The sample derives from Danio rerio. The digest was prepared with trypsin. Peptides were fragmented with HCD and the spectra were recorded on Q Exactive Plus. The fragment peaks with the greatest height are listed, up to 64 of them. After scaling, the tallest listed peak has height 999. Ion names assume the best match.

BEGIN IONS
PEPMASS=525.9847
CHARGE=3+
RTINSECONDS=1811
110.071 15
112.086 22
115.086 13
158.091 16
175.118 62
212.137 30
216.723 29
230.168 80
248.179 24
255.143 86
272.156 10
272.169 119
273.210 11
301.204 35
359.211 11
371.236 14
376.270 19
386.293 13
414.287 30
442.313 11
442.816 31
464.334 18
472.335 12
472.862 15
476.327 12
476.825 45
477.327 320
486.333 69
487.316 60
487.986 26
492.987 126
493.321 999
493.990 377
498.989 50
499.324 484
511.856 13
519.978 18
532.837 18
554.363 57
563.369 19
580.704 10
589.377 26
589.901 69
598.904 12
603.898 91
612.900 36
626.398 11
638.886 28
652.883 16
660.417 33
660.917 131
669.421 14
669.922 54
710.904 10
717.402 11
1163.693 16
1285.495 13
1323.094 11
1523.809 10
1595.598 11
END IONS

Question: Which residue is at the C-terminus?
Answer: R, that is, arginine.

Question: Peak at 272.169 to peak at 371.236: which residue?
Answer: The step is 99.067; valine (V) has residue mass 99.068 and matches it.

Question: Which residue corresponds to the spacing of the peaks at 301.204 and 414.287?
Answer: The difference is 113.083, which corresponds to leucine or isoleucine (L/I), residue mass 113.084.

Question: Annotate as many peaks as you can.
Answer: 493.321 is precursor-H3PO4(3+) | 477.327 is b(5)-H3PO4(2+) | 272.169 is y(2) | 603.898 is b(8)-H3PO4(2+) | 255.143 is y(2)-NH3 | 230.168 is intact tag | 175.118 is y(1) | 554.363 is b(7)-H3PO4(2+) | 301.204 is b(1) | 442.816 is b(4)(2+) | 414.287 is b(2) | 589.377 is y(9)-H3PO4(2+) | 112.086 is imm. R-NH3 | 519.978 is precursor-H2O(3+) | 532.837 is y(8)-H3PO4(2+) | 652.883 is b(8)(2+) | 158.091 is y(1)-NH3 | 371.236 is y(3) | 386.293 is a(2) | 273.210 is a(1)

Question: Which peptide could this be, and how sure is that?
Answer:
- [TMT6plex]-AIIK[TMT6plex]S[Phospho]PGVPR, probability 99%

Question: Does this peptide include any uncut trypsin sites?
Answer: Yes, 1: after K4.

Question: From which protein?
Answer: Low density lipoprotein receptor adapter protein 1 isoform X1 (si:dkey-71h2.2, A0A2R8PYX4), residues 10 to 19.